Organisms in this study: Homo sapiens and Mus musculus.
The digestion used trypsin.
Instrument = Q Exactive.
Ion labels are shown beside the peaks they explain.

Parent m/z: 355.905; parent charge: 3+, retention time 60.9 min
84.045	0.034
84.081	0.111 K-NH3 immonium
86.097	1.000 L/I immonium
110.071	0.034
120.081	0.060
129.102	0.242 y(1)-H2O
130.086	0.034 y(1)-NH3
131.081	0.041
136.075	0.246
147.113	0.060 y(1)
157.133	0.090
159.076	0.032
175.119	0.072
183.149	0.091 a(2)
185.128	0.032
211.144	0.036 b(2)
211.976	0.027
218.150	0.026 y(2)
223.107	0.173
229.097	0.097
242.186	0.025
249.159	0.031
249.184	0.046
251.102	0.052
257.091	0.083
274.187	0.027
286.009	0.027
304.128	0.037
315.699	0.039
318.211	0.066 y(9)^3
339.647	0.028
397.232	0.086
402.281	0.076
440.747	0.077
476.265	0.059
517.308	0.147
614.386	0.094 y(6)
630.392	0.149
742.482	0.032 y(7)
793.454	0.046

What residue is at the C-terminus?
Lysine (K)

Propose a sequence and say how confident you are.
LPLKPSLVAK (confidence 0.99)
Probably mixed in: LASYLDKVR, charge 3, m/z 355.54; its peaks: 175.119 = y(1), 185.128 = b(2), 274.187 = y(2), 402.281 = y(3), 517.308 = y(4), 630.392 = y(5), 793.454 = y(6)